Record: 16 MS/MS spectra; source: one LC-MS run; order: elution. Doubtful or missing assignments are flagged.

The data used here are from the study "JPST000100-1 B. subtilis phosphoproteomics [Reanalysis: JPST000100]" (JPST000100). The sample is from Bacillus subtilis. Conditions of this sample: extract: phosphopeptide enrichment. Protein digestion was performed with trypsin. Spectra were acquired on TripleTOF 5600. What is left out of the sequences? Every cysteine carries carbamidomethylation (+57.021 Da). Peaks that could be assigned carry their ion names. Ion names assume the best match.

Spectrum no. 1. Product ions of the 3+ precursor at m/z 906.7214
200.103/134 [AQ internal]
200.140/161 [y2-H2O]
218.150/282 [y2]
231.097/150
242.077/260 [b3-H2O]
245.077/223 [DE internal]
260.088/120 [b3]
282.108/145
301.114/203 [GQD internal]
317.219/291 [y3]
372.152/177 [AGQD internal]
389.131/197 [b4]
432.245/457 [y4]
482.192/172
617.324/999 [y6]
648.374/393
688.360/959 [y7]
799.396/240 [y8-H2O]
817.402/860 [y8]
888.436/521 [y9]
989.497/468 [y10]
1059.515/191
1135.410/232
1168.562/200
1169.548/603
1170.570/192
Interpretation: GSDESDDAKT(ph)EAQVQSTAEAGQDVAK isolated at M+1
Est. probability: 45%
Also possible: GSDESDDAKTEAQVQS(ph)TAEAGQDVAK isolated at M+1 [30%]; GSDES(ph)DDAKTEAQVQSTAEAGQDVAK isolated at M+1 [10%]
Same sequence; the site is what is uncertain.

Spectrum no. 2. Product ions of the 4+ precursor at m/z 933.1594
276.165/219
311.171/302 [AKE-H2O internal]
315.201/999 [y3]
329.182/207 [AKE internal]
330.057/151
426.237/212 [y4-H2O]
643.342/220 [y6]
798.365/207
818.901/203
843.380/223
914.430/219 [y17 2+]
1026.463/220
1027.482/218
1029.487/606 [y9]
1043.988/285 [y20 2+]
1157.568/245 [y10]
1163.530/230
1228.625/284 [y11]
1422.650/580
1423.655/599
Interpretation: GSDESDDAKT(ph)EAQVQSTAEAGQDVAKEEQAQEPAK isolated at M+2
Est. probability: 20%
Also possible: GSDES(ph)DDAKTEAQVQSTAEAGQDVAKEEQAQEPAK isolated at M+2 [15%]; GS(ph)DESDDAKTEAQVQSTAEAGQDVAKEEQAQEPAK isolated at M+2 [15%]
Same sequence; the site is what is uncertain.

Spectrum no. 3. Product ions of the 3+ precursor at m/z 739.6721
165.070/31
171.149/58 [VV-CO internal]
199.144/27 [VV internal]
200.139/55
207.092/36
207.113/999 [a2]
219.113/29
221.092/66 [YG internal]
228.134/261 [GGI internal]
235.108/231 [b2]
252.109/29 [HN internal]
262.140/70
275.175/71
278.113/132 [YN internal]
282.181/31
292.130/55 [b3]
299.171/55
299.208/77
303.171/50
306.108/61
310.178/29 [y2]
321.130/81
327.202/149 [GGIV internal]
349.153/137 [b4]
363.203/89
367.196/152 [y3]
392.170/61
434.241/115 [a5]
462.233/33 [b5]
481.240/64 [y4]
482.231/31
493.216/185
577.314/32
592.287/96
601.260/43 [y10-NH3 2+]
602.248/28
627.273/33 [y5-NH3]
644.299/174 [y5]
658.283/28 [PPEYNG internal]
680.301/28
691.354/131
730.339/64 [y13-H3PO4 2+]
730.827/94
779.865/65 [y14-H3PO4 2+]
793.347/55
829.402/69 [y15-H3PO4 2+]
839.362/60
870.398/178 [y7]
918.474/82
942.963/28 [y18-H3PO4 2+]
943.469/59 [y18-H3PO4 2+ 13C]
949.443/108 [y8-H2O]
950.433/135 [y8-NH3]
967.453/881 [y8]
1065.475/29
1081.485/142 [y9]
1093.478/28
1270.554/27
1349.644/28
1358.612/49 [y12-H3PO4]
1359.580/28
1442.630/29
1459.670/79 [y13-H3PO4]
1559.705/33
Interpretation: AYGGIVVTAS(ph)HNPPEYNGYK
Est. probability: 70%
Also possible: AYGGIVVT(ph)ASHNPPEYNGYK [25%]
Same sequence; the site is what is uncertain.

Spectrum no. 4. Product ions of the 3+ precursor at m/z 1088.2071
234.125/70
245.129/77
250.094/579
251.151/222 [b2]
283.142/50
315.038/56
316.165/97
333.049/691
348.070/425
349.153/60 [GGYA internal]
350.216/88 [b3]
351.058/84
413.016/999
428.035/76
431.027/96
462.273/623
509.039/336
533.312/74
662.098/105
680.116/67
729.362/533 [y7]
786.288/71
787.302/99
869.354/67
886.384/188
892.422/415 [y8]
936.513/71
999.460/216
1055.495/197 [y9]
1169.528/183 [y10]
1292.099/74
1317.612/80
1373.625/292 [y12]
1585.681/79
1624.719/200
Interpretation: IHVKPTQMIGGYAQLSYGFNYYGPTGNQR isolated at M+2
Est. probability: 85%
Also possible: none found

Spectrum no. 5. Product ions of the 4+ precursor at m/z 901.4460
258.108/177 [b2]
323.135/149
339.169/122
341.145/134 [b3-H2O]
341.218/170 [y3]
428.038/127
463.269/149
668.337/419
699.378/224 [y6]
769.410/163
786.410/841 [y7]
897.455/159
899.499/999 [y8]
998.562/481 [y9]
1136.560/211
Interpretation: EQTQEEFFHTFNTLHEESKQIVISSDRPPK isolated at M+1
Est. probability: 55%
Also possible: none found

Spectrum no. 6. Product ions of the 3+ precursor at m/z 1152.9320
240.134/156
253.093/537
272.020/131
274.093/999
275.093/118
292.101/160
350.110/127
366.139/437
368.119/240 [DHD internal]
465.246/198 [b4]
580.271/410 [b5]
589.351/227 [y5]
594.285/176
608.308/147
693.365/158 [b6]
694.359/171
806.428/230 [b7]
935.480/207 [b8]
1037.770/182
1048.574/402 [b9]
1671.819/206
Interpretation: LVDHDIIEILETKHTVEQNM(ox)YQLSKELSI isolated at M+2
Est. probability: 70%
Also possible: LVDHDIIEILETKHTVEQN(deam)M(ox)YQLSKELSI isolated at M+1 [10%]
Either deamidation, or the instrument picked a heavier isotope.

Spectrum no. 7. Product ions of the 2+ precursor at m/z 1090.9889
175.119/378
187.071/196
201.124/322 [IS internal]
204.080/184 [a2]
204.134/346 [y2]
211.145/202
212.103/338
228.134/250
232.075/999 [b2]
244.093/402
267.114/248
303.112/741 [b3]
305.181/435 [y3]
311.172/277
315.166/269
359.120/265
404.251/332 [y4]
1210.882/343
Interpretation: ACAMDISAACAGFMYGVVTGK isolated at M+1
Est. probability: 90%
Also possible: none found

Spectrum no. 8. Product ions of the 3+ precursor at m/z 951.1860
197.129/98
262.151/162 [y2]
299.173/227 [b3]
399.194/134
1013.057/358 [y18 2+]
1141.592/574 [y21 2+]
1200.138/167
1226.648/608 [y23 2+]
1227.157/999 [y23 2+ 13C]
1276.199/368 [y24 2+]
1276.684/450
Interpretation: GQIVGLGAEGYKLAVRYLLSQQGGESR isolated at M+2
Est. probability: 60%
Also possible: none found

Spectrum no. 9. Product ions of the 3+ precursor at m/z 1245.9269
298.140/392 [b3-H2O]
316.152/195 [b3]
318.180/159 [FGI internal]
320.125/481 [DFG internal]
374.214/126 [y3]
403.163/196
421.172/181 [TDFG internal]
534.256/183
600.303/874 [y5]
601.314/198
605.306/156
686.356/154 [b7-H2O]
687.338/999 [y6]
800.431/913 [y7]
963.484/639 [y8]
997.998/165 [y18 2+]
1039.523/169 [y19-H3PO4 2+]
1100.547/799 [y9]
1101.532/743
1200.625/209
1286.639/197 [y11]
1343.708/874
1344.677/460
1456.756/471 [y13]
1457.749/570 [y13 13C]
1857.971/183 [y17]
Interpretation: VTDFGIAT(ph)ALSSTTIT(ph)HTNSVLGSVHYLSPEQAR isolated at M+2
Est. probability: 15%
Also possible: VTDFGIATALS(ph)STTIT(ph)HTNSVLGSVHYLSPEQAR isolated at M+2 [15%]; VTDFGIATALSS(ph)TTIT(ph)HTNSVLGSVHYLSPEQAR isolated at M+2 [10%]; VTDFGIATALSST(ph)TIT(ph)HTNSVLGSVHYLSPEQAR isolated at M+2 [10%]
Same sequence; the site is what is uncertain.

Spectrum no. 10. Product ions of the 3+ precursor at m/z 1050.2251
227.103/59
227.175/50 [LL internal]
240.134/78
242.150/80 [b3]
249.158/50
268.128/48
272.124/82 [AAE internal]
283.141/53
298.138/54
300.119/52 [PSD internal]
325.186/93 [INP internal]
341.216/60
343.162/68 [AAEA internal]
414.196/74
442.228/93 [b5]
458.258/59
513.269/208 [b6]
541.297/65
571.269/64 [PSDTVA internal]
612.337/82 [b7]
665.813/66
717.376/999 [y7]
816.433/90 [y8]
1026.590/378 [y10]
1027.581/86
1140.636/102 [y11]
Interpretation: VAAEAAVTGDYQTALLAM(ox)TINPLVPSDTVAK isolated at M+2
Est. probability: 85%
Also possible: none found

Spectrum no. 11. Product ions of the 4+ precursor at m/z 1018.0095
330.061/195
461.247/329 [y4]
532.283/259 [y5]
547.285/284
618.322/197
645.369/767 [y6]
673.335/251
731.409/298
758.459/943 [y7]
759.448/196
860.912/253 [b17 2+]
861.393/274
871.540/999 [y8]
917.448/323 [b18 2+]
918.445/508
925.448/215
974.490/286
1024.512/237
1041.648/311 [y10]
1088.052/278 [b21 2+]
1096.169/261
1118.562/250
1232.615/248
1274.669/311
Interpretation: GAGLGGGHDEREQTLNQLLVEMDGFSAN(deam)EGIIIIAATNR isolated at M+1
Est. probability: 30%
Also possible: GAGLGGGHDEREQTLNQLLVEMDGFSANEGIIIIAATNR isolated at M+2 [25%]
Either deamidation, or the instrument picked a heavier isotope.

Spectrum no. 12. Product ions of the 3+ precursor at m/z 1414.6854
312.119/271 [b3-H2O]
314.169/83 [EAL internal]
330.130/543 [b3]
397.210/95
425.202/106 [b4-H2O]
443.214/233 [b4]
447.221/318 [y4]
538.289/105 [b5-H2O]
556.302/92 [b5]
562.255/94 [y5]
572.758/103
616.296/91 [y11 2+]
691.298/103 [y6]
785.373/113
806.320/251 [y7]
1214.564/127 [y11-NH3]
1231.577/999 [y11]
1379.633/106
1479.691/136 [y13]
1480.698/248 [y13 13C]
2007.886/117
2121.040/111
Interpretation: EEALLAEASEVLGSSSNTFSVLNNADITFPSIKDEDGNEK isolated at M+1
Est. probability: 50%
Also possible: none found

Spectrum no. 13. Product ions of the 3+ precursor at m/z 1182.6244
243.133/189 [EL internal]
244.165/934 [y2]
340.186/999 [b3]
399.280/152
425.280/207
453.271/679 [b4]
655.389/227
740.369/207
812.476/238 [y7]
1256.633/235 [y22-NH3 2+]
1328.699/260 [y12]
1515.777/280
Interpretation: LPELLSEAYLSKEMVVEVWSKEGDVIENLPK isolated at M+1
Est. probability: 60%
Also possible: none found

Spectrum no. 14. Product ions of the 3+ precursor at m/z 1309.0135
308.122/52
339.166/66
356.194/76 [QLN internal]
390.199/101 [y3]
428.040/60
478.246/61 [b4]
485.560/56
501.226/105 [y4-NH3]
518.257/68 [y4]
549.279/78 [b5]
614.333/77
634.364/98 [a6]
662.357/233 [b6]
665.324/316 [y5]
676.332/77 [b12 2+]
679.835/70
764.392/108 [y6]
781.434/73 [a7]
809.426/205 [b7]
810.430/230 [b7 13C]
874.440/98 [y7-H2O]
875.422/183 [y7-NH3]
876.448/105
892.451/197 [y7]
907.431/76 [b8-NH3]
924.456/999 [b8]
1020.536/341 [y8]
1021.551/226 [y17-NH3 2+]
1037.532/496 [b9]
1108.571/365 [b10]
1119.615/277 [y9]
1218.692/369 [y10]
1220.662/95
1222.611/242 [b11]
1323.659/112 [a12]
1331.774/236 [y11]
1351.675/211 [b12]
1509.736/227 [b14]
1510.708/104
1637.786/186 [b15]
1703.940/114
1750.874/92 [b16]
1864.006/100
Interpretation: RYASALFDIANESAQLNQVEEELIVVKQVFQNEK isolated at M+2
Est. probability: 90%
Also possible: RYASALFDIANESAQLN(deam)QVEEELIVVKQVFQNEK isolated at M+1 [5%]
Either deamidation, or the instrument picked a heavier isotope.

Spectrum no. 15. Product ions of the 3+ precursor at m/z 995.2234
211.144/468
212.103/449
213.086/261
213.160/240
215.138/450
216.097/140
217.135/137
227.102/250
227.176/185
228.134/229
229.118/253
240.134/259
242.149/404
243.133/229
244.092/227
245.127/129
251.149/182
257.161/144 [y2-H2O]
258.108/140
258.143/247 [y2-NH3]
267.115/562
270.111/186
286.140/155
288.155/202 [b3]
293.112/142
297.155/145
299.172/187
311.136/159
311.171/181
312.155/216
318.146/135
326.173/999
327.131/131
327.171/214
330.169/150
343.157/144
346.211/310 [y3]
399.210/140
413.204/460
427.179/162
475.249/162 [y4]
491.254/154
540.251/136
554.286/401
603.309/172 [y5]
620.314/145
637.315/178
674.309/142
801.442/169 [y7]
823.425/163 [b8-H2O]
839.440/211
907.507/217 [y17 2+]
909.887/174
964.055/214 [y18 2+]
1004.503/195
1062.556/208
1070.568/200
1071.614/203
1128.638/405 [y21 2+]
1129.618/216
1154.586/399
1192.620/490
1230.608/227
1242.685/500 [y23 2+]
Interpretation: TVSPLDIDTIIASVEKTGRAIVVQEAQK isolated at M+2
Est. probability: 90%
Also possible: none found

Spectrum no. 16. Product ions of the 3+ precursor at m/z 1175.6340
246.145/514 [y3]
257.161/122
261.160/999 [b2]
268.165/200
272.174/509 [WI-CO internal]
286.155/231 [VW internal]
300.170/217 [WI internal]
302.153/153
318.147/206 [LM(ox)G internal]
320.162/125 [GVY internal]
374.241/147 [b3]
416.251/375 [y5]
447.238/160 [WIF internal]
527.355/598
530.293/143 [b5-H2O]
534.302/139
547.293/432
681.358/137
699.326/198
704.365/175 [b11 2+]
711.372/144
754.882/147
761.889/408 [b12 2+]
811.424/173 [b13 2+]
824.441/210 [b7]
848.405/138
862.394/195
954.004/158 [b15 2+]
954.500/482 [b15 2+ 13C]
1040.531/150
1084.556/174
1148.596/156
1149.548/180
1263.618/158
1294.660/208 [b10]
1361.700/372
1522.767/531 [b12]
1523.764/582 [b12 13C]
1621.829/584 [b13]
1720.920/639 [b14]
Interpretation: IFISSLYWHFLDVVWIFIFTGVYLM(ox)GLGGL isolated at M+2
Est. probability: 70%
Also possible: IFISSLYWHFLDVVW(ox)IFIFTGVYLMGLGGL isolated at M+2 [15%]
Same sequence; the site is what is uncertain.